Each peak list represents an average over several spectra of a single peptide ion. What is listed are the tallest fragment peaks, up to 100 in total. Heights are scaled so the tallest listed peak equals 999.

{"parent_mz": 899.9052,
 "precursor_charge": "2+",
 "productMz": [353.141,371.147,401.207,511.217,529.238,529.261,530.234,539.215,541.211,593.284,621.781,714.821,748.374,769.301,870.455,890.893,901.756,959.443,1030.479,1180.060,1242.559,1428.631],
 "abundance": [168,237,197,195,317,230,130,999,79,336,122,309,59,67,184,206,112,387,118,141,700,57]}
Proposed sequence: DPASWPDAPDAFQPER
Estimated confidence: 90%
Explained intensity: 71%
Species: Zea mays
Identified fragments:
b5-H2O 539.215
y11 1242.559
y8 959.443
y12++ 714.821
b4 371.147
y4 529.261
parent-H2O++ 890.893
y3 401.207
b4-H2O 353.141
y11++ 621.781
y9 1030.479
b7 769.301
y12 1428.631

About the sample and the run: This one is from Zea mays. Peptide fragmentation: CID.